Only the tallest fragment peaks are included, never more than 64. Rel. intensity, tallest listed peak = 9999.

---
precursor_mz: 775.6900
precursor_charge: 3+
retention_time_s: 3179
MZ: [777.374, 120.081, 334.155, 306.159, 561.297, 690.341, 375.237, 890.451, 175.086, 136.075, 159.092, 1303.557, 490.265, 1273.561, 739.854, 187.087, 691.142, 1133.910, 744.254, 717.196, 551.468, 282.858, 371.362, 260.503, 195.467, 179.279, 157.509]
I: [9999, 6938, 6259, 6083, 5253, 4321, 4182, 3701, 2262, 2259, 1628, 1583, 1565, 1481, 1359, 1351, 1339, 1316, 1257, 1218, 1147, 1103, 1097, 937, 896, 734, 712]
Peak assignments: {"y3": 375.237, "y4": 490.265, "y5": 561.297, "y6": 690.341, "y7": 777.374, "y8": 890.451, "b2": 334.155, "a2": 306.159, "F immonium": 120.081, "Y immonium": 136.075, "W immonium": 159.092}
Candidates: {"FWELDTDHDLYISQ[Deamidated]ADLSR": "probable, 90%"}
Mods: deamidation on Q14
Chemical formula: C104H149N25O36
Protein match: Serine/threonine-protein phosphatase 2A regulatory subunit B'' subunit alpha (PPP2R3A, Q06190)
Organism: Homo sapiens
Precursor neutral mass: 2324.048 Da

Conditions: The sample material stems from Homo sapiens. The digestion used trypsin. Fragmentation | HCD.